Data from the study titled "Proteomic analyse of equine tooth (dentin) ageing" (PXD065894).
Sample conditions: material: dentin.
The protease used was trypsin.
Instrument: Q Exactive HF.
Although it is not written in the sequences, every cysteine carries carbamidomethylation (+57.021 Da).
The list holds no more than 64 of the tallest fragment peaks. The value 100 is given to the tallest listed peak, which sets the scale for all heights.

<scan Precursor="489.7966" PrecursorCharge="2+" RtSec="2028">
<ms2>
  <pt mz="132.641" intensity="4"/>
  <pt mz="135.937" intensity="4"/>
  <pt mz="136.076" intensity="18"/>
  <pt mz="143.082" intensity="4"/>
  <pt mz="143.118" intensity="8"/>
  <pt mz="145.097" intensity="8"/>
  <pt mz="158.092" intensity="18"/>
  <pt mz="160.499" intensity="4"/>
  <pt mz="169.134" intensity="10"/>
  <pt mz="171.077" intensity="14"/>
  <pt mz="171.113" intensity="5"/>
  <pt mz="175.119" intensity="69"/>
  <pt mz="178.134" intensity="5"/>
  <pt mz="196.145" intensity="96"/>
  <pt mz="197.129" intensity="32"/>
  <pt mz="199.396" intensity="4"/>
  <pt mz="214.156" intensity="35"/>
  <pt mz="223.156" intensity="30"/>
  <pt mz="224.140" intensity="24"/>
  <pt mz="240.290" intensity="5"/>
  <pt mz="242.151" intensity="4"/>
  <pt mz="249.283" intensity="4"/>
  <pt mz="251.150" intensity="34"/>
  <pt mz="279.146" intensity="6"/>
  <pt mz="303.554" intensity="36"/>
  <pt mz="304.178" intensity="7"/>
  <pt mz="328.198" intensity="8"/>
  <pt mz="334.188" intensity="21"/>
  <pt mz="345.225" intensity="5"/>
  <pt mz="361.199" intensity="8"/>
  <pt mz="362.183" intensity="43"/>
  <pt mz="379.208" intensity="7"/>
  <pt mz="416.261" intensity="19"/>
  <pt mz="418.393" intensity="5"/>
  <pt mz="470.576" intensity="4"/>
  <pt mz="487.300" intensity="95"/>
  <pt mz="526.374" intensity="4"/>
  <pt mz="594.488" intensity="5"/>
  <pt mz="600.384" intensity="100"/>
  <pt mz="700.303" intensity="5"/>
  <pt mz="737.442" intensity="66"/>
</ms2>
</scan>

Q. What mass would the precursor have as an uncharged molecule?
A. Taking the proton mass 1.00728 off the m/z and then multiplying by 2 gives 977.579 Da.

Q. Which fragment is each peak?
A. 175.119: y1, 345.225: y3, 416.261: y4, 487.300: y5, 600.384: y6, 737.442: y7, 242.151: b2, 379.208: b3, 158.092: y1-NH3, 328.198: y3-NH3, 224.140: b2-H2O, 361.199: b3-H2O, 362.183: b3-NH3, 214.156: a2, 143.082: internal AA, 143.118: internal GI-CO, 171.113: internal GI, 223.156: internal IH-CO, 251.150: internal IH

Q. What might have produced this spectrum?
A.
1) QIHLAAGIR | 0.99